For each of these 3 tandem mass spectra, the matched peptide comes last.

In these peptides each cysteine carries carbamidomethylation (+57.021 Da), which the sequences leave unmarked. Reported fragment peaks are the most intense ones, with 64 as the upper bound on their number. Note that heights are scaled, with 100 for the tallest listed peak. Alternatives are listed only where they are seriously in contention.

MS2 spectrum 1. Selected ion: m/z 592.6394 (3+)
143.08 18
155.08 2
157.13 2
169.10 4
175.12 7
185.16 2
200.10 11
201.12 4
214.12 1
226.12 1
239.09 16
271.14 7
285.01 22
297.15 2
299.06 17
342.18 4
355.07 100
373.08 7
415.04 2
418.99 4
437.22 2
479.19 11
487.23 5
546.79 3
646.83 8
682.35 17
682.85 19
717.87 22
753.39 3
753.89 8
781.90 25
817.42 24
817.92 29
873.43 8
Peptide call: AAAGAAAAEFEATLAERR
Confidence: probable
Precursor mass error: +0.1 ppm; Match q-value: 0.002
Peaks accounted for:
| m/z | ion |
|---|---|
| 143.08 | b2 |
| 175.12 | y1 |
| 200.10 | internal AAG |
| 214.12 | b3 |
| 271.14 | b4 |
| 342.18 | b5 |
| 546.79 | y9²⁺ |
| 646.83 | y11²⁺ |
| 682.35 | y12²⁺ |
| 682.85 | y12²⁺ iso1 |
| 717.87 | y13²⁺ |
| 753.39 | y14²⁺ |
| 781.90 | y15²⁺ |
| 817.42 | y16²⁺ |
| 817.92 | y16²⁺ iso1 |

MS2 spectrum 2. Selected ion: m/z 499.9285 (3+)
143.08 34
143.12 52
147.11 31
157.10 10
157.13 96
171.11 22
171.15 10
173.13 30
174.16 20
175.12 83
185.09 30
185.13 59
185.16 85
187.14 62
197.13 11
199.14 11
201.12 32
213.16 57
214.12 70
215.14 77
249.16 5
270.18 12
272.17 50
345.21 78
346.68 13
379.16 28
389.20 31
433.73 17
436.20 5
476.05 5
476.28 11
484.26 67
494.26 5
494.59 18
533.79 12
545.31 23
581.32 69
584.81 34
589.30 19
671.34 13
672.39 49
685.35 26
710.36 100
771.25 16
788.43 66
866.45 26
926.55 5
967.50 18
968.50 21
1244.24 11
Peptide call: QTTTVTGVEMFRK
Confidence: confident
Precursor mass error: -1.4 ppm; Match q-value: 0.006
Peaks accounted for:
| m/z | ion |
|---|---|
| 147.11 | y1 |
| 346.68 | y5-H2O²⁺ |
| 433.73 | y7²⁺ |
| 484.26 | y8²⁺ |
| 494.26 | prec-NH3³⁺ |
| 533.79 | y9²⁺ |
| 581.32 | y4 |
| 671.34 | b7-H2O |
| 710.36 | y5 |
| 866.45 | y7 |
| 967.50 | y8 |
| 968.50 | y8 iso1 |

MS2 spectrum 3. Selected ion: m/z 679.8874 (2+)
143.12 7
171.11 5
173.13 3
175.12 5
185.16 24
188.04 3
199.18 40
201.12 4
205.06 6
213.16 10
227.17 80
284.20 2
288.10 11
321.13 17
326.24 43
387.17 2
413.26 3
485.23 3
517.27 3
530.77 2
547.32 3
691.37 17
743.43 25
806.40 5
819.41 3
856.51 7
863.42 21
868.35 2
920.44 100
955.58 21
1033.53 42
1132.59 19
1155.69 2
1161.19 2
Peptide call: LIVIGGDGSLTGTR
Confidence: confident
Precursor mass error: +2.7 ppm; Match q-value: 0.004
Peaks accounted for:
| m/z | ion |
|---|---|
| 143.12 | internal IG-CO |
| 171.11 | internal IG |
| 173.13 | internal SL-CO |
| 175.12 | y1 |
| 185.16 | internal IV-CO |
| 199.18 | a2 |
| 201.12 | internal SL |
| 213.16 | internal IV |
| 227.17 | b2 |
| 326.24 | b3 |
| 517.27 | y11²⁺ |
| 547.32 | y5 |
| 691.37 | y7 |
| 806.40 | y8 |
| 863.42 | y9 |
| 920.44 | y10 |
| 1033.53 | y11 |
| 1132.59 | y12 |

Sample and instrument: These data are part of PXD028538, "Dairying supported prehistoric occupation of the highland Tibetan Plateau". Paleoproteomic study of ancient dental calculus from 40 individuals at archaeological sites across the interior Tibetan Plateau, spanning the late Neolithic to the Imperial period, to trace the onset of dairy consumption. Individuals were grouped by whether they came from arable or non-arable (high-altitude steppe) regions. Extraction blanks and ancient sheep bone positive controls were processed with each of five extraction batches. The sample: extract: SP3 protein extraction, tryptic peptides. Cleaved with trypsin. Which instrument? Q Exactive.